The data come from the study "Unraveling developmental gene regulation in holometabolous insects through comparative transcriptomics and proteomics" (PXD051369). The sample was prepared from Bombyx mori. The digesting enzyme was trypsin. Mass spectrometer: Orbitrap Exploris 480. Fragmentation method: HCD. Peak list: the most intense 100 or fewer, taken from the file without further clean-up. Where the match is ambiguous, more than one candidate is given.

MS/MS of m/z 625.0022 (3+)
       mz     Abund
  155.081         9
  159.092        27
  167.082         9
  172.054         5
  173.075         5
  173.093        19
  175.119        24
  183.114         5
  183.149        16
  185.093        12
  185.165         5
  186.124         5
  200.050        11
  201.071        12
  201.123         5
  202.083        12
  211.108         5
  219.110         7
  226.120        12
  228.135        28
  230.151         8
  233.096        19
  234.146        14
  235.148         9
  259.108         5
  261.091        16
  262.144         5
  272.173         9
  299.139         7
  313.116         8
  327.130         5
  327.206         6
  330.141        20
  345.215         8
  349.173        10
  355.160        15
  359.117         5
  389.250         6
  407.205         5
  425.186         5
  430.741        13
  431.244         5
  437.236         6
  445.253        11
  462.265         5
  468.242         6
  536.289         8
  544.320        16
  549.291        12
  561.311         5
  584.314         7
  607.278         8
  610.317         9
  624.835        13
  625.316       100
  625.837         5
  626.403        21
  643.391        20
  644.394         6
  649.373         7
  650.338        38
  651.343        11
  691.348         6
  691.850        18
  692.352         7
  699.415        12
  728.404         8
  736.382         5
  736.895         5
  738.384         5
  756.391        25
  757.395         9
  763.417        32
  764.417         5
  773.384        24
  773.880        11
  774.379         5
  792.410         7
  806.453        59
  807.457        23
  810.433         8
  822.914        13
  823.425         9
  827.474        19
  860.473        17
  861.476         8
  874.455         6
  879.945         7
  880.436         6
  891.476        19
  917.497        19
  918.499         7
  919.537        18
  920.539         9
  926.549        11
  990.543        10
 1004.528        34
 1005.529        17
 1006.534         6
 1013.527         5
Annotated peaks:
- y2, 262.144
- y3, 349.173
- y5, 549.291
- y6, 650.338
- y7, 763.417
- y8, 860.473
- y8²⁺, 430.741
- y9, 917.497
- y10, 1004.528
- y14²⁺, 736.382
- b2, 173.093
- b7, 756.391
- b10, 1013.527
- b2-H2O, 155.081
- b6-NH3, 610.317
- b7-H2O, 738.384
- internal TKP, 327.206
- internal PQE, 355.160
- y8²⁺ 13C, 431.244
- y6 13C, 651.343
- b7 13C, 757.395
- y7 13C, 764.417
- y8 13C, 861.476
- y9 13C, 918.499
- y10 13C, 1005.529
- y10 13C2, 1006.534
Interpretation: TATKPQEISGPITSLSDK
Confidence: firm, 99%
Molecular formula: C80H137N21O30; Calculated mass: 1871.9840 Da; Backbone bonds with an ion: 11 of 17; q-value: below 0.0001; Source protein: Gelsolin-like domain-containing protein (A0A8R2HNI6); Location: 20-37; Organism: Bombyx mori; Stretches of unproven order: T1-A2, T3-K4, P5-E7, S14-L15, D17-K18
Probable second peptide in the scan: EMVQNLM[+15.9949]TIR, 2+, precursor 625.82. Ions: y1 175.119, b2 261.091, y3 389.250, y4 536.289, y5 649.373, y7 891.476, y8 990.543